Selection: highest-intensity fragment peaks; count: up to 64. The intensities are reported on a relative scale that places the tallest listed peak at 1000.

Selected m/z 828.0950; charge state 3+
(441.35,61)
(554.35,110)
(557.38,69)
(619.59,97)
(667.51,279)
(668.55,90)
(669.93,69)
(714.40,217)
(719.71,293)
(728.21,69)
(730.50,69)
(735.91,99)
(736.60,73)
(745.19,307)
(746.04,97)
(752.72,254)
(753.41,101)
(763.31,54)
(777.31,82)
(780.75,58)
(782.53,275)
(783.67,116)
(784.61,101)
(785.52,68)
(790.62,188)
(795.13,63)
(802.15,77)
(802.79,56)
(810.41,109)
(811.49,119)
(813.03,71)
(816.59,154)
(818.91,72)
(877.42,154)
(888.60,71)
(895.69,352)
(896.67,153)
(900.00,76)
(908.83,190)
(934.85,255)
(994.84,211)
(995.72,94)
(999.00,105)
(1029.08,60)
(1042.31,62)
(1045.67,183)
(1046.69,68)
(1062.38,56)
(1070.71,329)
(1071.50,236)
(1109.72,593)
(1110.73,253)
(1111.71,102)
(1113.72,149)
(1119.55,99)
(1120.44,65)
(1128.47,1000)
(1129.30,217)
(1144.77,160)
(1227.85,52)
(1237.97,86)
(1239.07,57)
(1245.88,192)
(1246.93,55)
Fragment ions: y(3) at 441.35; y(4) at 554.35; y(5) at 667.51; y(6) at 782.53; y(7) at 895.69; y(8) at 994.84; y(9) at 1109.72; y(10) at 1237.97; y(10)²⁺ at 619.59; y(12)²⁺ at 719.71; y(13)²⁺ at 777.31; y(15)²⁺ at 877.42; y(16)²⁺ at 934.85; y(17)²⁺ at 999.00; y(18)²⁺ at 1042.31; y(19)²⁺ at 1070.71; y(20)²⁺ at 1128.47; y(20)³⁺ at 752.72; b(7) at 730.50; b(10) at 1045.67; b(11) at 1144.77; b(12) at 1245.88; b(14)²⁺ at 745.19; b(17)²⁺ at 908.83; b(12)-H2O at 1227.85; y(5) 13C at 668.55; y(6) 13C at 783.67; y(7) 13C at 896.67; y(8) 13C at 995.72; b(10) 13C at 1046.69; y(9) 13C at 1110.73; y(10) 13C at 1239.07; b(12) 13C at 1246.93
Assignment: NIDGSKDISDVTKDVIDILDH[+57.0215]L, 0.60 or NIDGSKDISDVTKDVIDILD[+57.0215]HL, 0.15
Precursor neutral mass: 2481.263 Da

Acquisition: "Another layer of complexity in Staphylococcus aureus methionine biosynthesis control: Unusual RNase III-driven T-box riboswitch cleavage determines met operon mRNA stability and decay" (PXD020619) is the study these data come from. The material is from Staphylococcus aureus subsp. aureus str. Newman. The protein sample was treated with trypsin for digestion. The spectra were recorded with CID fragmentation. Fragment tolerance: 0.5 m/z.